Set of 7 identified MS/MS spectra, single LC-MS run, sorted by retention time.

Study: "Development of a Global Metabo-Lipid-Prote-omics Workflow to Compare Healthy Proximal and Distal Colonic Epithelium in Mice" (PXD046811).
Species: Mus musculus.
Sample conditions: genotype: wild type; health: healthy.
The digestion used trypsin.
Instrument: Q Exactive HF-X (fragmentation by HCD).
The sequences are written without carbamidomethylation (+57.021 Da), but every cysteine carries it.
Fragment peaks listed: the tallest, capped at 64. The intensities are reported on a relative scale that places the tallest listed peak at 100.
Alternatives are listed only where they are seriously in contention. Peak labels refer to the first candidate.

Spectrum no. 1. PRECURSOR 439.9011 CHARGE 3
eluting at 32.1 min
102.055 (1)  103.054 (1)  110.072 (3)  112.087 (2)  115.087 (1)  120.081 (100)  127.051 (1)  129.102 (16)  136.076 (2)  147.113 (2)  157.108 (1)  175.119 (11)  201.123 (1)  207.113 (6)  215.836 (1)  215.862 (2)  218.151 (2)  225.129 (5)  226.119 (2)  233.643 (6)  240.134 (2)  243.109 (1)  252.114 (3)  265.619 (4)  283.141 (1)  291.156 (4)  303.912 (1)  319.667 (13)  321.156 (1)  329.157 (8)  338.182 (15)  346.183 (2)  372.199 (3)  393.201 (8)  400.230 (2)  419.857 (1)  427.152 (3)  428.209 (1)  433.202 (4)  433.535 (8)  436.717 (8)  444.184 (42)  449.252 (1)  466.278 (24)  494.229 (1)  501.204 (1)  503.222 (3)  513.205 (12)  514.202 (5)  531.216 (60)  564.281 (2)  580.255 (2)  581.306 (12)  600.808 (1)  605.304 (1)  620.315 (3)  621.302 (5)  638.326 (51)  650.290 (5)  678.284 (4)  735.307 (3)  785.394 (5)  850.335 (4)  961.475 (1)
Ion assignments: 147.11 [y1 +K], 218.15 [y2 +A], 961.48 [y9], 129.10 [y1-H2O], 600.81 [y11-H2O^2], 201.12 [a2], 102.06 [Imm-E]
Proposed sequence: VEKEEDGTLVAK
P(correct): 90%
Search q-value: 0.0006
Apparently also in the isolation window: RGDDSFGDKYR/3 at m/z 439.21, with 175.12 [y1], 329.16 [b3], 338.18 [y2], 444.18 [b4], 466.28 [y3], 531.22 [b5], 581.31 [y4], 638.33 [y5], 678.28 [b6], 735.31 [b7], 785.39 [y6], 850.34 [b8]

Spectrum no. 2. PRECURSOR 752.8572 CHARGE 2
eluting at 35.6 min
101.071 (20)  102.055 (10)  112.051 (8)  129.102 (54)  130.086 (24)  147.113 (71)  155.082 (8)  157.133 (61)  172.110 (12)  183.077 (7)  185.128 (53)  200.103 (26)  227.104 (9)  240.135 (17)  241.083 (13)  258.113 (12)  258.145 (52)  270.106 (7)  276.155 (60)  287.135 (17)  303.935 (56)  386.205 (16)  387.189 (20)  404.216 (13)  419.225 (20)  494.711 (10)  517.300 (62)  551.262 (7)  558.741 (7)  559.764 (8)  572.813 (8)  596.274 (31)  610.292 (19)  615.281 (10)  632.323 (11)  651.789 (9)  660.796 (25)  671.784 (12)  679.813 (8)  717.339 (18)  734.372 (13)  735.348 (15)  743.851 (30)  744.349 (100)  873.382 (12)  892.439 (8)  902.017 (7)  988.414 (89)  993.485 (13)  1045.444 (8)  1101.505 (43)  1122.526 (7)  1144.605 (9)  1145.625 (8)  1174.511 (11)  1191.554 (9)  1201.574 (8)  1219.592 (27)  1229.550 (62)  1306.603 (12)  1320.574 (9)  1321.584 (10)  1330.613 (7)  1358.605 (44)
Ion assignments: 147.11 [y1 +K], 276.16 [y2 +E], 404.22 [y3 +Q], 517.30 [y4 +L], 632.32 [y5 +D], 1191.55 [y9], 596.27 [y9^2], 1320.57 [y10 +E], 660.80 [y10^2], 717.34 [y11^2 +L], 185.13 [b2 +AL], 744.35 [b6], 873.38 [b7 +E], 988.41 [b8 +D], 494.71 [b8^2], 1101.51 [b9 +L], 551.26 [b9^2], 1229.55 [b10 +Q], 615.28 [b10^2], 1358.61 [b11 +E], 679.81 [b11^2], 129.10 [y1-H2O], 130.09 [y1-NH3], 258.15 [y2-H2O], 386.21 [y3-H2O], 387.19 [y3-NH3], 1174.51 [y9-NH3], 651.79 [y10-H2O^2], 157.13 [a2], 1330.61 [a11], 743.85 [prec-H2O^2], 101.07 [Imm-Q], 102.06 [Imm-E], 1321.58 [y10 isotope]
Proposed sequence: ALENCREDLQEK
P(correct): 99%
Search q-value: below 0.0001
Apparently also in the isolation window: QASPETSASLDGSQK/2 at m/z 753.36, with 200.10 [b2], 287.14 [b3], 419.23 [y4], 734.37 [y7], 892.44 [y9], 993.49 [y10], 1122.53 [y11]

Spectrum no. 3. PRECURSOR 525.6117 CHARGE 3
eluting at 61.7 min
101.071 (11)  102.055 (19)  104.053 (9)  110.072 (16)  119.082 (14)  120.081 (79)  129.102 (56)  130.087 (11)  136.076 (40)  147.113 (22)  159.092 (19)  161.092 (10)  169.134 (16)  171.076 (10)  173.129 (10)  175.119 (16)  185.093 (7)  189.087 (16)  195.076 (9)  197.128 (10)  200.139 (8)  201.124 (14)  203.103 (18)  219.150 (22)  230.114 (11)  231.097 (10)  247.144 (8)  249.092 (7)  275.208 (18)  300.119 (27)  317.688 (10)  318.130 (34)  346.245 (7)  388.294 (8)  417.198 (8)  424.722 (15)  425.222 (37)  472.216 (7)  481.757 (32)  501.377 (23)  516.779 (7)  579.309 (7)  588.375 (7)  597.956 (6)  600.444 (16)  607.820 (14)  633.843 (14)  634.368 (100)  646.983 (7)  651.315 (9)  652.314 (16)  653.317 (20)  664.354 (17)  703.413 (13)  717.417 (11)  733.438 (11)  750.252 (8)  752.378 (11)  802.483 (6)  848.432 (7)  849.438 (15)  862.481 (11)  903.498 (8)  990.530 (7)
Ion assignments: 147.11 [y1 +K], 275.21 [y2 +K], 346.25 [y3 +A], 588.38 [y5 +EI], 717.42 [y6 +E], 903.50 [y7 +W], 990.53 [y8 +S], 230.11 [b2 +TQ], 472.22 [b4 +QN], 129.10 [y1-H2O], 130.09 [y1-NH3], 664.35 [y11-H2O^2], 101.07 [Imm-Q], 102.06 [Imm-E], 159.09 [Imm-W]
Proposed sequence: TQQNLSWEEIAKK
P(correct): 90%
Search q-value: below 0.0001

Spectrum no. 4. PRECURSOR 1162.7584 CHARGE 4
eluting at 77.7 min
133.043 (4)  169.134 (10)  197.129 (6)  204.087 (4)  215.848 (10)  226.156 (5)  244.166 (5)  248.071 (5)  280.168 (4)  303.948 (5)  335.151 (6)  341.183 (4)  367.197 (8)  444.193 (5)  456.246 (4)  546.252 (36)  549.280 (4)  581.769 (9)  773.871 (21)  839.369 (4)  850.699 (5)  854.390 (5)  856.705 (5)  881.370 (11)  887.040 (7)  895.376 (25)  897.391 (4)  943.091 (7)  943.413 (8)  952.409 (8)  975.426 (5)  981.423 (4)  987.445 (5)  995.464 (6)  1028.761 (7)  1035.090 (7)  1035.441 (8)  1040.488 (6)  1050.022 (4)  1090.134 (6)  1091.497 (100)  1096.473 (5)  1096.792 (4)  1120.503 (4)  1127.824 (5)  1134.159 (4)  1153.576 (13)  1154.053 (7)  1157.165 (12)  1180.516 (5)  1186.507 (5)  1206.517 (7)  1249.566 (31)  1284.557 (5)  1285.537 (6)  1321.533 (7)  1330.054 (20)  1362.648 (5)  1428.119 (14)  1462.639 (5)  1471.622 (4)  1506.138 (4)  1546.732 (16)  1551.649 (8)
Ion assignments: 335.15 [y2 +CR], 549.28 [y4 +TI], 895.38 [y7 +GCE], 1091.50 [y9 +PV], 546.25 [y9^2], 581.77 [y10^2 +A], 1249.57 [y11 +S], 1362.65 [y12 +L], 1546.73 [y14 +PS], 773.87 [y14^2], 897.39 [y16^2 +SC], 995.46 [y18^2 +PV], 226.16 [b2 +KP], 341.18 [b3 +D], 1040.49 [b17^2], 1120.50 [b18^2 +C], 1206.52 [b20^2 +GD], 1330.05 [b22^2 +SC], 887.04 [b22^3], 1428.12 [b24^2 +PV], 952.41 [b24^3], 1471.62 [b25^2 +S], 981.42 [b25^3], 1551.65 [b26^2 +C], 1186.51 [b31^3], 975.43 [b16-NH3^2], 1321.53 [b22-NH3^2], 1462.64 [b25-H2O^2], 169.13 [int(PV-CO)], 197.13 [int(PV)], 248.07 [int(SC)], 444.19 [int(SCPV)], 456.25 [int(PSLSA)], 133.04 [Imm-C(cam)]
Proposed sequence: KPDFCPLQCPAHSHYQLCGDSCPVSCPSLSAPVGCETICR
P(correct): 90%
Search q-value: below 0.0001

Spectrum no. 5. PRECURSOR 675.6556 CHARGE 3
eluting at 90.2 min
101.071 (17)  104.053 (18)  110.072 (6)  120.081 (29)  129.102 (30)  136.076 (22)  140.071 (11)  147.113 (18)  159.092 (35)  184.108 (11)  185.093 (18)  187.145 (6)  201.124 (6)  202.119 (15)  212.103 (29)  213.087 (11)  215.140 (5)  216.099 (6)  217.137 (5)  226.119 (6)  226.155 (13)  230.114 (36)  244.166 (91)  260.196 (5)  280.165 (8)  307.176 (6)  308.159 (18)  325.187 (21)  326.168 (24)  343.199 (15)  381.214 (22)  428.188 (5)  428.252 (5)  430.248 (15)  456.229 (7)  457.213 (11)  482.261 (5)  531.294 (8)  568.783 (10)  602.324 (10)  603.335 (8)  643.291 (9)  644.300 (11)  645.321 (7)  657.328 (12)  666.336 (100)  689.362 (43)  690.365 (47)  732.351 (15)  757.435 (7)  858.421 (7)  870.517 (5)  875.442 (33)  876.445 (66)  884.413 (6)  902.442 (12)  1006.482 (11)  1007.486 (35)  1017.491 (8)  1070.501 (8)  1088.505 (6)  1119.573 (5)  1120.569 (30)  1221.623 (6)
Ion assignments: 147.11 [y1 +K], 482.26 [y4 +STF], 645.32 [y5 +Y], 732.35 [y6 +S], 1017.49 [y9 +DGL], 428.25 [b4], 129.10 [y1-H2O], 226.12 [b2-H2O], 101.07 [Imm-Q], 104.05 [Imm-M], 120.08 [Imm-F], 136.08 [Imm-Y]
Proposed sequence: DKALMSSFQDGLSYSTFK
P(correct): 90%
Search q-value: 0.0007

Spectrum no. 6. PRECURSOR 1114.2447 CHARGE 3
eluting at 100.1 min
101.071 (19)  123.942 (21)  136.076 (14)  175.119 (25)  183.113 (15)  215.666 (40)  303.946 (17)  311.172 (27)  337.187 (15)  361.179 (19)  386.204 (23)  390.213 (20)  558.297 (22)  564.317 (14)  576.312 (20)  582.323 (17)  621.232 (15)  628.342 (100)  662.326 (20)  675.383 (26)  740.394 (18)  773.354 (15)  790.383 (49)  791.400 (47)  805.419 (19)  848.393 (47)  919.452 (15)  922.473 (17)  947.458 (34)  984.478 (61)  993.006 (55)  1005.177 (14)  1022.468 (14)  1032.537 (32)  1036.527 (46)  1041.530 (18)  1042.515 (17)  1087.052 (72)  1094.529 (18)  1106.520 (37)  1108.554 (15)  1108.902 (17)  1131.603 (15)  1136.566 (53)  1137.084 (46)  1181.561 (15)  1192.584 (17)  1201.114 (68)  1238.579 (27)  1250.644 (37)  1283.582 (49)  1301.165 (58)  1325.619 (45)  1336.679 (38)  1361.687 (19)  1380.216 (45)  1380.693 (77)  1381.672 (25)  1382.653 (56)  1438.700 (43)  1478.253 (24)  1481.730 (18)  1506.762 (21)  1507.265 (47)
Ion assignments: 175.12 [y1 +R], 576.31 [y5], 675.38 [y6 +V], 919.45 [y8 +ED], 1032.54 [y9 +L], 1131.60 [y10 +V], 993.01 [y18^2], 1036.53 [y19^2 +S], 1087.05 [y20^2 +T], 1136.57 [y21^2 +V], 1201.11 [y22^2 +E], 1250.64 [y23^2 +V], 1301.17 [y24^2 +T], 1336.68 [y25^2 +A], 1380.22 [y26^2 +S], 1478.25 [y28^2 +PV], 1506.76 [y29^2 +G], 386.20 [b4], 582.32 [b6 +PV], 740.39 [b8 +SA], 558.30 [y5-H2O], 1192.58 [y22-NH3^2], 183.11 [b2-H2O], 311.17 [b3-H2O], 564.32 [b6-H2O], 1481.73 [b29-H2O^2], 1108.55 [prec-NH3^3], 101.07 [Imm-Q], 1507.27 [y29^2 isotope]
Proposed sequence: VTQGPVSATVEVTSPTGFVQSHVLEDVSQSVR
P(correct): 99%
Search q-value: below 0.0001

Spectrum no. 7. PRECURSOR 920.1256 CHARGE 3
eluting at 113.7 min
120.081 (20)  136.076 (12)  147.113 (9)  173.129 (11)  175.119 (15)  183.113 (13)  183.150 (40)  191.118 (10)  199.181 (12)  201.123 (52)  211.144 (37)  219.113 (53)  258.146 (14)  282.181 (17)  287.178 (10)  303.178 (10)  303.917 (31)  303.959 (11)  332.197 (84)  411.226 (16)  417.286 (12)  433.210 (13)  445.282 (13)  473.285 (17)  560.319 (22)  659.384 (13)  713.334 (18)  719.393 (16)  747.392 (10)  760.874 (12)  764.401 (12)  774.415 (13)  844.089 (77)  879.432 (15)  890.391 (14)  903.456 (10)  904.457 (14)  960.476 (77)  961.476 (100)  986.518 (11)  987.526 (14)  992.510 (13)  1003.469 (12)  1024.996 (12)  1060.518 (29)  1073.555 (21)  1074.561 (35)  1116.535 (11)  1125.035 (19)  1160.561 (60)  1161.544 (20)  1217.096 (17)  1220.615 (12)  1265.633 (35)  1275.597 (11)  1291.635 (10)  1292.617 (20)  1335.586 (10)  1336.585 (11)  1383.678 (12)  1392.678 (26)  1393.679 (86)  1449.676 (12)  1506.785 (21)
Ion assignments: 147.11 [y1 +K], 719.39 [y7], 879.43 [y8 +C], 992.51 [y9 +L], 1220.62 [y11 +DI], 1383.68 [y12 +Y], 760.87 [y13^2 +H], 1025.00 [y18^2], 1060.52 [y19^2 +A], 1125.04 [y20^2 +E], 1160.56 [y21^2 +A], 1217.10 [y22^2 +L], 1265.63 [y23^2 +P], 844.09 [y23^3], 1116.54 [y20-NH3^2], 201.12 [a2], 282.18 [int(PLA)], 411.23 [int(PLAE)], 136.08 [Imm-Y]
Proposed sequence: EVPLAEAQSLAEHYDILCAIETSAK
P(correct): 99%
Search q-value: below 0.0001